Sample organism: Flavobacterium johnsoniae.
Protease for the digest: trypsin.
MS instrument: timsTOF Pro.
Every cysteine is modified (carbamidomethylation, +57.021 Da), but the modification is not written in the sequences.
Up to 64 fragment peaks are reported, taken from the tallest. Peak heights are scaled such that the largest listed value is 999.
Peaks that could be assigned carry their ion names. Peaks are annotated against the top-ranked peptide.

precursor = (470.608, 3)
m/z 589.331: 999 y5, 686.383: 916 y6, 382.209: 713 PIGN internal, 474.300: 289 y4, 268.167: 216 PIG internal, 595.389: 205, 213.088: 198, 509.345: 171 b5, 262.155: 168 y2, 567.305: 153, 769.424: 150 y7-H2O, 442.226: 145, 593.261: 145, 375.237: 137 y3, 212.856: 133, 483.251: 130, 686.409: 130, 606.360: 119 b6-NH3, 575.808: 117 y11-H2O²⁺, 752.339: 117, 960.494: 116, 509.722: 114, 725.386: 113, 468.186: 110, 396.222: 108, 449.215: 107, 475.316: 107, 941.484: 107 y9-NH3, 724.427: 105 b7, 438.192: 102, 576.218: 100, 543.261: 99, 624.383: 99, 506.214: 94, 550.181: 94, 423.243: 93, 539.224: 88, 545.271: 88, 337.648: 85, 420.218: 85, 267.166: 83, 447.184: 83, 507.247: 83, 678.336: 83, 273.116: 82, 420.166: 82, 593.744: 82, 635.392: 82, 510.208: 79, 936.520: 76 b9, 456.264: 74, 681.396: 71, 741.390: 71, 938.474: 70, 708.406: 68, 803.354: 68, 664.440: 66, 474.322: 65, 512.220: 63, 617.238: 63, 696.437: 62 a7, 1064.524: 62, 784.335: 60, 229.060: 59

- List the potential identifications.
  KIPIGNTPDVLSR
Reliability: secure